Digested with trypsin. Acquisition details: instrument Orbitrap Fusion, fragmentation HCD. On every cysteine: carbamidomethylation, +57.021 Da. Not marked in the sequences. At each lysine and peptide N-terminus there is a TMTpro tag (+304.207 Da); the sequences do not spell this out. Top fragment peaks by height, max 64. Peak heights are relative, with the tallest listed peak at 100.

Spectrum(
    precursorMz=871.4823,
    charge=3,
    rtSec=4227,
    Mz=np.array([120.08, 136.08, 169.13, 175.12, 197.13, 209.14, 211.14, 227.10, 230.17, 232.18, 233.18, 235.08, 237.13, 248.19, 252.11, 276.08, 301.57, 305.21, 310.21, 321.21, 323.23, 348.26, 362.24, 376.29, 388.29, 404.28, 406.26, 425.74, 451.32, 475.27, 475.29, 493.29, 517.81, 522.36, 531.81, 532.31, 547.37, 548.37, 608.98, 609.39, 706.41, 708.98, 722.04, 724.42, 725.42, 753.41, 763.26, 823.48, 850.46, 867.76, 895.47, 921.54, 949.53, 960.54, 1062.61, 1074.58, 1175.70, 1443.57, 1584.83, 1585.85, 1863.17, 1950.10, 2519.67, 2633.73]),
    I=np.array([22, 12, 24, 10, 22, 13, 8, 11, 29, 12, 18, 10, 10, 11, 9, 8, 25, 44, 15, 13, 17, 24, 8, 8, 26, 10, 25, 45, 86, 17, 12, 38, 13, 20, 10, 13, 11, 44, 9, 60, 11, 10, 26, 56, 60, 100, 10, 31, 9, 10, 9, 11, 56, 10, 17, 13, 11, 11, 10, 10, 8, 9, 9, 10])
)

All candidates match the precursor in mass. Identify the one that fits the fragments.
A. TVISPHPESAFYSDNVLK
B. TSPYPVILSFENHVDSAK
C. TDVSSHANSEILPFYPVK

The answer is B.

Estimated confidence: confident
Matched peaks: y_1 (451.32) | y_2 (522.36) | y_3 (609.39) | y_4 (724.42) | y_5 (823.48) | y_6 (960.54) | y_7 (1074.58) | b_1 (406.26) | b_2 (493.29) | b_4 (753.41) | b_5 (850.46) | b_6 (949.53) | b_7 (1062.61) | b_8 (1175.70) | b_13^2+ (895.47) | y_4-18 (706.41) | b_2-18 (475.29) | a_4 (725.42) | a_6 (921.54) | int(PV-28) (169.13) | int(PV) (197.13) | int(HV-28) (209.14) | int(HV) (237.13) | int(NH) (252.11) | int(PVI) (310.21) | imm F (120.08) | imm Y (136.08) | cleaved tag (305.21)